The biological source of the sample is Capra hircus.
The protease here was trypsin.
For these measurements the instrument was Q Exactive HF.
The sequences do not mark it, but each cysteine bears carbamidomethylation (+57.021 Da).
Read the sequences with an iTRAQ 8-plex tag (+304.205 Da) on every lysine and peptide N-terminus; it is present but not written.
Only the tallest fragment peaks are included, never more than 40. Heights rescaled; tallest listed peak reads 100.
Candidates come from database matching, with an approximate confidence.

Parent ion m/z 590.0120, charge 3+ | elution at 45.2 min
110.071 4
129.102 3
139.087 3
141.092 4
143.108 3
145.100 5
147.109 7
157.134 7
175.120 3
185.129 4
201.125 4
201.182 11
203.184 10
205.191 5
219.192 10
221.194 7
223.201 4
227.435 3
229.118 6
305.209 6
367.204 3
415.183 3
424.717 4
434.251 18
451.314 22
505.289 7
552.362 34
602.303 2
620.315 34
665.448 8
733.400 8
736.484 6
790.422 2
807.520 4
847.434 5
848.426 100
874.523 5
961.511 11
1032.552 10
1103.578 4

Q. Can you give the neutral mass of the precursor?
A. Subtract 1.00728 from the m/z and multiply the result by 3: 1767.014 Da.

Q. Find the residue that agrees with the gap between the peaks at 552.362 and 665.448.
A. The observed gap, 113.086, agrees with the residue mass of leucine or isoleucine (L/I), 113.084.

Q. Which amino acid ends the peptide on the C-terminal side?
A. K (lysine).

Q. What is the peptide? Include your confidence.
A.
1. EADLDIAAITK 99%

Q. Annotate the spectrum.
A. 157.134 is int IA-28; 185.129 is int IA; 229.118 is int DL; 305.209 is whole tag; 415.183 is int ADLD; 434.251 is b1; 451.314 is y1; 505.289 is b2; 552.362 is y2; 602.303 is b3-18; 620.315 is b3; 665.448 is y3; 733.400 is b4; 736.484 is y4; 807.520 is y5; 848.426 is b5; 961.511 is b6; 1032.552 is b7; 1103.578 is b8

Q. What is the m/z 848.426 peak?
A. The signal at m/z 848.426 corresponds to b5, namely the first 5 residues (EADLD), charge 1+.

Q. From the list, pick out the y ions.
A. y1, y2, y3, y4 and y5.